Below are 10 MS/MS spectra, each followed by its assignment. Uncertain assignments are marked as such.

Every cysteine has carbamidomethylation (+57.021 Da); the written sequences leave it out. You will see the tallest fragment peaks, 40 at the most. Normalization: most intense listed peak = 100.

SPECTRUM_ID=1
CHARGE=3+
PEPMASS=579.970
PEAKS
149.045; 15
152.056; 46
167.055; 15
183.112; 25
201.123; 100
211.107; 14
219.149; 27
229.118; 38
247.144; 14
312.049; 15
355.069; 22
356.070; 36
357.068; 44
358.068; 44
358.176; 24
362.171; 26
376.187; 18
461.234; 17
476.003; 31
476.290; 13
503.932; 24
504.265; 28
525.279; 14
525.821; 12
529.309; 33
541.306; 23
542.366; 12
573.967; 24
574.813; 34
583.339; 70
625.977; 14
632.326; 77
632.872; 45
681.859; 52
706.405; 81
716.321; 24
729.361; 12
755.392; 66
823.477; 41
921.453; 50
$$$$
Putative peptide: EVFVDVKPKS(+79.97)PKER
P(correct): 99%
Interpreted peaks:
529.309: y(4)+
921.453: y(7)+
461.234: y(7)++
525.279: y(8)++
574.813: y(9)++
632.326: y(10)++
681.859: y(11)++
755.392: y(12)++
503.932: y(12)+++
229.118: b(2)+
376.187: b(3)+
823.477: y(7)-H3PO4+
476.290: y(8)-H3PO4++
525.821: y(9)-H3PO4++
583.339: y(10)-H3PO4++
632.872: y(11)-H3PO4++
706.405: y(12)-H3PO4++
211.107: b(2)-H2O+
358.176: b(3)-H2O+
201.123: a(2)+
573.967: precursor-H2O+++
219.149: internal VF-CO
247.144: internal VF
362.171: internal FVD
504.265: y(12)+++ M+1

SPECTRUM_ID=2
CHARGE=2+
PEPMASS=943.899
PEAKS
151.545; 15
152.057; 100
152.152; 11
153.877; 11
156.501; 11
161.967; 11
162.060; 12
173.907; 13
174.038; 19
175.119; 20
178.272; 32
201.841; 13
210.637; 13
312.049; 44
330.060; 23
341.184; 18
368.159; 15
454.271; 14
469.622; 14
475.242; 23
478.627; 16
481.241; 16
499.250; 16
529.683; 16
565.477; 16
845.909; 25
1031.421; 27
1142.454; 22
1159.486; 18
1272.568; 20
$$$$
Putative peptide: no peptide assigned

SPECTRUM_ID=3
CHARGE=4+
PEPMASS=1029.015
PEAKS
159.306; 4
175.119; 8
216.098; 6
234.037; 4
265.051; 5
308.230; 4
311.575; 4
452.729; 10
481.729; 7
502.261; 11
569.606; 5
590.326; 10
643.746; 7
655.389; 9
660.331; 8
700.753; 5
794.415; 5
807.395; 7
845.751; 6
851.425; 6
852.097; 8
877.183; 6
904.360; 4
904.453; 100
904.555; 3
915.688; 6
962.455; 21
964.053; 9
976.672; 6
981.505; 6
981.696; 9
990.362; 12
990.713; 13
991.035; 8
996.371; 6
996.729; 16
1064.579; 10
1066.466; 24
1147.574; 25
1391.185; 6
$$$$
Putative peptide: not identified

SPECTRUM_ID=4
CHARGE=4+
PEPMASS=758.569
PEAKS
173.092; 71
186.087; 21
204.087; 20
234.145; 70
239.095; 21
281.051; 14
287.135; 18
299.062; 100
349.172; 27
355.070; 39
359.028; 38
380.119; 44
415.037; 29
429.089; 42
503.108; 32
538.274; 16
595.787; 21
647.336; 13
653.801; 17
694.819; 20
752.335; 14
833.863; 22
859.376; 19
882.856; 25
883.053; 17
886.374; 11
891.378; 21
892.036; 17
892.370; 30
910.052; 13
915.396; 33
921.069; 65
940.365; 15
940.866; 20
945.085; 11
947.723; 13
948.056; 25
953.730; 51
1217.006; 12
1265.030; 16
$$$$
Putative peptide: not identified

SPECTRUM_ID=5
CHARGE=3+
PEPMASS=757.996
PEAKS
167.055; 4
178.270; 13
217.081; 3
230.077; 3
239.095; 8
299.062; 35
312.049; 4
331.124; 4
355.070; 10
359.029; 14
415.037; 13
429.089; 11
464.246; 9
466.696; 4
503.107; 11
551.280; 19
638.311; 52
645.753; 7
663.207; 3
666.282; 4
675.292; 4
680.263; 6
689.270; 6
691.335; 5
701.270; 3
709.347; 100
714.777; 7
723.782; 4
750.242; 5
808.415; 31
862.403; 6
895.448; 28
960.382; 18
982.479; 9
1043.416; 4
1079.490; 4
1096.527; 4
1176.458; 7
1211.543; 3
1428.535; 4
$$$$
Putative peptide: SDS(+79.97)GVHSPITDNSSVASSTTSR
P(correct): 40%
Next best: SDSGVHS(+79.97)PITDNSSVASSTTSR [30%]; S(+79.97)DSGVHSPITDNSSVASSTTSR [25%]
Positional isomers that this scan does not fully resolve.
Interpreted peaks for the leading candidate:
464.246: y(4)+
551.280: y(5)+
638.311: y(6)+
709.347: y(7)+
808.415: y(8)+
895.448: y(9)+
982.479: y(10)+
1096.527: y(11)+
1211.543: y(12)+
663.207: b(6)+
750.242: b(7)+
960.382: b(9)+
1176.458: b(11)+
645.753: b(12)++
689.270: b(13)++
691.335: y(7)-H2O+
1079.490: y(11)-NH3+
862.403: b(9)-H3PO4+
1043.416: b(10)-H2O+
680.263: b(13)-H2O++
723.782: b(14)-H2O++
217.081: internal TD
230.077: internal DN
331.124: internal TDN

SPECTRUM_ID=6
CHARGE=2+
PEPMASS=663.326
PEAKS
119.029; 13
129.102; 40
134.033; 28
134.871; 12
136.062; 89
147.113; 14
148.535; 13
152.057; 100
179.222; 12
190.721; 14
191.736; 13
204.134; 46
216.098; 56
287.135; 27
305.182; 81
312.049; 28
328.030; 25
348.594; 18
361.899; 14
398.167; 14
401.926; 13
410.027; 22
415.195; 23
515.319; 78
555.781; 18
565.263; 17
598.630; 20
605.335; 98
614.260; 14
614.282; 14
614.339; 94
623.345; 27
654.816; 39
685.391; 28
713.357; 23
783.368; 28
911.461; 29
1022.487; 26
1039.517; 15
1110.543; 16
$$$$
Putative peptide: TNAQKTS(+79.97)PITGK
P(correct): 85%
Next best: TNAQKT(+79.97)SPITGK [15%]
Positional isomers that this scan does not fully resolve.
Interpreted peaks for the leading candidate:
147.113: y(1)+
204.134: y(2)+
305.182: y(3)+
515.319: y(5)+
783.368: y(7)+
911.461: y(8)+
1039.517: y(9)+
555.781: y(10)++
216.098: b(2)+
287.135: b(3)+
415.195: b(4)+
129.102: y(1)-H2O+
685.391: y(7)-H3PO4+
1022.487: y(9)-NH3+
398.167: b(4)-NH3+
713.357: b(7)-H3PO4+
614.339: precursor-H3PO4++
654.816: precursor-NH3++

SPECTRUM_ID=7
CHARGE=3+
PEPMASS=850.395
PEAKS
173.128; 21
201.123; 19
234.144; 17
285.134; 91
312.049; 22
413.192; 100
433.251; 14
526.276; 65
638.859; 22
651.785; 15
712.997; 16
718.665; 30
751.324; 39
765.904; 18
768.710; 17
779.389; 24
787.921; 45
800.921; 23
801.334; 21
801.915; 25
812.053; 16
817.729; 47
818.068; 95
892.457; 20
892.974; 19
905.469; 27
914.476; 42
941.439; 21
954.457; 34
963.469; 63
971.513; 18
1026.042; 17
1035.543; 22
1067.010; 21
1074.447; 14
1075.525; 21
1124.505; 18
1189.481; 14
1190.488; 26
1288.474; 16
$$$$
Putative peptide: unassigned

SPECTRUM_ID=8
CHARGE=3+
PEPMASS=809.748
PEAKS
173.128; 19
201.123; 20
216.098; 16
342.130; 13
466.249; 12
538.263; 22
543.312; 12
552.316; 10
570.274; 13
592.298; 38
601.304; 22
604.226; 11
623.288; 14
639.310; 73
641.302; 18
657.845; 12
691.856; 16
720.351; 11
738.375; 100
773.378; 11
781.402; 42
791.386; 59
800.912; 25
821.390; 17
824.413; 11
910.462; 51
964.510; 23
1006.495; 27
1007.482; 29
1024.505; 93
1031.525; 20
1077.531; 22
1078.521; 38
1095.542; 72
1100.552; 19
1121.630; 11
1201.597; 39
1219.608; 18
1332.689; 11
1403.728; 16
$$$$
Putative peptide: unassigned

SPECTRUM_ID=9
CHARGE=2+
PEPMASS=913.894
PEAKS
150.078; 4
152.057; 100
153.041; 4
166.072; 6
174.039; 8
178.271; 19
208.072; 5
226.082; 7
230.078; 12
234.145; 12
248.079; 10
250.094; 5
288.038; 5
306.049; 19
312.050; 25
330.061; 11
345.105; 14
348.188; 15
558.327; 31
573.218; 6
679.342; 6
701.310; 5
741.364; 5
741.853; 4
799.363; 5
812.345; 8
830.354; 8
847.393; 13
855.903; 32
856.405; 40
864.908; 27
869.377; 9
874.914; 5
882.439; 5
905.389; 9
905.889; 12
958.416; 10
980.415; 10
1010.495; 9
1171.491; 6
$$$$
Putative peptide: NDDLDKEQGSS(+79.97)PLNSK
P(correct): 85%
Next best: NDDLDKEQGS(+79.97)SPLNSK [15%]
Positional isomers that this scan does not fully resolve.
Interpreted peaks for the leading candidate:
234.145: y(2)+
348.188: y(3)+
558.327: y(5)+
869.377: y(8)+
741.853: y(13)++
799.363: y(14)++
230.078: b(2)+
345.105: b(3)+
573.218: b(5)+
701.310: b(6)+
830.354: b(7)+
958.416: b(8)+
980.415: y(9)-NH3+
1171.491: b(11)-H3PO4+
864.908: precursor-H3PO4++
905.389: precursor-NH3++
905.889: precursor-NH3++ M+1

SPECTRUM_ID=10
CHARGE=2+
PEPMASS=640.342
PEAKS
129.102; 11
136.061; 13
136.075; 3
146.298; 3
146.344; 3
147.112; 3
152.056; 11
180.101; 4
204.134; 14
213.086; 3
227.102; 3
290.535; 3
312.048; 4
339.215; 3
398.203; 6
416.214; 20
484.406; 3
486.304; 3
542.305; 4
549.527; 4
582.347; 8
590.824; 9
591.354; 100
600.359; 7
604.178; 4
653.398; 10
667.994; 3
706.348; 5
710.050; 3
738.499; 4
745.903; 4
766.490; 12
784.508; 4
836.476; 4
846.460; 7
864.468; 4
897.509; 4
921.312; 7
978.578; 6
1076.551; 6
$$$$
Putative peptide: none found

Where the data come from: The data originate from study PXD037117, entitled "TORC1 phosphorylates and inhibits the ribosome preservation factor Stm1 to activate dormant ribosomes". The study covers Saccharomyces cerevisiae and Homo sapiens. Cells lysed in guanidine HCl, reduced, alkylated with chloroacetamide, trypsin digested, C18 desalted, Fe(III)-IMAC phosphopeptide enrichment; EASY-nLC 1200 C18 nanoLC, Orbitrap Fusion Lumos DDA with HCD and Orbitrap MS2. Source instrument: Orbitrap Fusion Lumos.